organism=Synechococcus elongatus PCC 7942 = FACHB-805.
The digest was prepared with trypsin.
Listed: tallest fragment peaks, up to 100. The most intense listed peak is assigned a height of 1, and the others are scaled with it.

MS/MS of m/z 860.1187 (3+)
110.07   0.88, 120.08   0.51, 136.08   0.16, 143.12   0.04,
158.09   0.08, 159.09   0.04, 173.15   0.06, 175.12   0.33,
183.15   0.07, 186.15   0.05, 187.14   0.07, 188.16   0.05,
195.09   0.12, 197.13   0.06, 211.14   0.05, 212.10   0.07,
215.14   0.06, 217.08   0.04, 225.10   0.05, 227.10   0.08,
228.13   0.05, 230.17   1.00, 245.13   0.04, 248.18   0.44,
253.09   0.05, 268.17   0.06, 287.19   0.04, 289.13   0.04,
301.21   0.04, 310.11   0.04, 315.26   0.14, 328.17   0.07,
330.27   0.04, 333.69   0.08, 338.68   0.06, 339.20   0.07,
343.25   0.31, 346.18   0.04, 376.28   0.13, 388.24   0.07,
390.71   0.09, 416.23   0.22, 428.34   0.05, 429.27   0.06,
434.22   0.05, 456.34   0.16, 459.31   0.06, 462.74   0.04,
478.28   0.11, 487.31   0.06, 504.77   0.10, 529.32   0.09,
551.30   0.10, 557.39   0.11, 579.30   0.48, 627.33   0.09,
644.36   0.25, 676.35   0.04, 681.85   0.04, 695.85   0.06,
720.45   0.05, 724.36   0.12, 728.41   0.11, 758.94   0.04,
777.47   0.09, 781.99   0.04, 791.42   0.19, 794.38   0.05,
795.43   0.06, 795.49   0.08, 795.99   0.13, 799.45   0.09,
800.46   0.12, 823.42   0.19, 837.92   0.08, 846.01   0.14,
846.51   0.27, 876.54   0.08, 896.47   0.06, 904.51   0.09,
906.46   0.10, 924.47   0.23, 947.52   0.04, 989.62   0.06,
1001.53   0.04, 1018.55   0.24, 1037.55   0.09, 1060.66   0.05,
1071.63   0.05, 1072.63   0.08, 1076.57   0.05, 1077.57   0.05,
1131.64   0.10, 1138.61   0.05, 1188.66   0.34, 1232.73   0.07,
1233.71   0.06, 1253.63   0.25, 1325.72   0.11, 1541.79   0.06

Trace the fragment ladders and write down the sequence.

For precursor m/z 860.1187 and charge 3+: neutral mass 2577.334 Da.

From a start of water plus a proton (19.018), the y ions read from the C-terminal end:
y1 175.12: +156.10 = R
y ion 434.22: +259.10 = possibly C(+57.02) + V, or M + Q (order not shown)
y ion 644.36: +210.14 = possibly L/I + P (order not shown)
y ion 791.42: +147.06 = F
y ion 904.51: +113.09 = L/I
y ion 1018.55: +114.04 = N
y ion 1131.64: +113.09 = L/I
y ion 1188.66: +57.02 = G
y ion 1325.72: +137.06 = H
y ion 1541.79: +216.07 = possibly D + T, or E + S (order not shown)
From the last y ion up to MH+: 1036.55 = a gap, not read here

b series (read from the N-terminus; start 1.007, a proton):
b1 287.19: +286.18 = G with the terminal +229.16
b2 416.23: +129.04 = E
b3 579.30: +163.07 = Y
b4 676.35: +97.05 = P
b5 823.42: +147.07 = F
b6 924.47: +101.05 = T
b7 1037.55: +113.08 = L/I
b8 1138.61: +101.06 = T
b9 1253.63: +115.02 = D

That gives [+229.1629]-GEYPFTLTDHGLNLF{210.14}{259.10}R; these steps do not settle the rest. Each L may be isoleucine.

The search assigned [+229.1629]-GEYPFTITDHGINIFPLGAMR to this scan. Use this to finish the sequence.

Gap 210.14 -> PL (210.137)
Gap 259.10 -> GAM (259.099)
Peptide mass: 2577.325 Da (calculated).

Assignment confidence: 0.99
Annotation:
m/z 110.07: immonium H
m/z 120.08: immonium F
m/z 136.08: immonium Y
m/z 158.09: y1-NH3
m/z 175.12: y1
m/z 183.15: internal PL-CO
m/z 187.14: internal TI-CO
m/z 195.09: internal HG
m/z 197.13: internal TI-H2O
m/z 211.14: internal PL
m/z 215.14: internal TI
m/z 217.08: internal TD
m/z 225.10: internal DH-CO
m/z 228.13: internal IN
m/z 230.17: cleaved tag
m/z 245.13: internal PF
m/z 253.09: internal DH
m/z 268.17: internal PLG
m/z 287.19: b1
m/z 289.13: y2-NH3
m/z 310.11: internal DHG
m/z 328.17: internal PFT-H2O
m/z 339.20: internal PLGA
m/z 346.18: internal PFT
m/z 388.24: a2
m/z 416.23: b2
m/z 434.22: y4
m/z 551.30: a3
m/z 579.30: b3
m/z 627.33: y6-NH3
m/z 644.36: y6
m/z 676.35: b4
m/z 695.85: b10++
m/z 724.36: b11++
m/z 791.42: y7
m/z 823.42: b5
m/z 837.92: b13++
m/z 896.47: a6
m/z 904.51: y8
m/z 906.46: b6-H2O
m/z 924.47: b6
m/z 1001.53: y9-NH3
m/z 1018.55: y9
m/z 1037.55: b7
m/z 1131.64: y10
m/z 1138.61: b8
m/z 1188.66: y11
m/z 1253.63: b9
m/z 1325.72: y12
m/z 1541.79: y14
Probable co-eluting peptide: [+229.1629]-AQLGEAFEFDTETLNSDGVFR, 3+, precursor 859.09. Ions: b2 429.27, y4 478.28, b5 728.41, y7 794.38, b6 799.45